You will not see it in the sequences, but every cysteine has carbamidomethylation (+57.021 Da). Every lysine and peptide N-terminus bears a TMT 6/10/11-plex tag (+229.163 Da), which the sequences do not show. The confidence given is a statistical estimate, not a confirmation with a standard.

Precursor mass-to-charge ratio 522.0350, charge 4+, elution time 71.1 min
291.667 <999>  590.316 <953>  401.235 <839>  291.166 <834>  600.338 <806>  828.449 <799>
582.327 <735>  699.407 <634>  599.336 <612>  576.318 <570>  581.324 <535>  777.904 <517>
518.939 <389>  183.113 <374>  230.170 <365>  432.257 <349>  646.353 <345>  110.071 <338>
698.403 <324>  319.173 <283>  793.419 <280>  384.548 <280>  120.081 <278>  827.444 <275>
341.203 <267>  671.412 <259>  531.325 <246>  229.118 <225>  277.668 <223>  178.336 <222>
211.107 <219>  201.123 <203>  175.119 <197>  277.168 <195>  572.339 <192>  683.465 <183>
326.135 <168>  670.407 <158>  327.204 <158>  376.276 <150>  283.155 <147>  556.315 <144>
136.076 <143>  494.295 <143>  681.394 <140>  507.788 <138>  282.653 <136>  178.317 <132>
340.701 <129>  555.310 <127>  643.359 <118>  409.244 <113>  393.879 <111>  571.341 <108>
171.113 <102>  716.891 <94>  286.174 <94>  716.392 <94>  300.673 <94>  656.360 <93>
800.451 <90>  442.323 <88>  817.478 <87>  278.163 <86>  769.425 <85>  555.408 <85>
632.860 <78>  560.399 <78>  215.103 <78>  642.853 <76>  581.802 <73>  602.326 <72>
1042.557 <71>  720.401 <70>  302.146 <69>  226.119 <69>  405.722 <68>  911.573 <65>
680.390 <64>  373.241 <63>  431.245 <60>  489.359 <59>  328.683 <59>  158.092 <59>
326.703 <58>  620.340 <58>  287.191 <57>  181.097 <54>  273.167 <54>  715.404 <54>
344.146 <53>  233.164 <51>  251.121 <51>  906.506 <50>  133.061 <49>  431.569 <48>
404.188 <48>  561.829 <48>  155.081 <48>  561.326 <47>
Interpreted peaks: 175.119 (y1 +R), 319.173 (y3 +GS), 432.257 (y4 +I), 531.325 (y5 +V), 646.353 (y6 +D), 793.419 (y7 +F), 906.506 (y8 +L), 1042.557 (b6), 590.316 (b7^2+ +H), 393.879 (b7^3+), 431.569 (b8^3+ +L), 777.904 (b10^2+ +FD), 518.939 (b10^3+), 827.444 (b11^2+ +V), 158.092 (y1-NH3), 302.146 (y3-NH3), 581.802 (b7-NH3^2+), 110.071 (H immonium), 120.081 (F immonium), 230.170 (intact tag)
Interpretation: INDRWQHLFDVIGSR
Conf.: 0.99
Alternatives: n/a
Formula: C91[13C]4H146N27[15N]O25
Calculated mass: 2084.1118 Da
Precursor mass error: -0.5 ppm
Explained intensity: 25%
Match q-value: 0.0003
Protein: Nesprin-2 (SYNE2, Q8WXH0)

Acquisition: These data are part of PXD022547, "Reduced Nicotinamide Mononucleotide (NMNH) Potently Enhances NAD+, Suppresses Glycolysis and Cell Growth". Species: Homo sapiens. Experimental condition: material: cultured cells. Digestion was done with trypsin. Peptides were fragmented with HCD and the spectra were recorded on Orbitrap Fusion Lumos.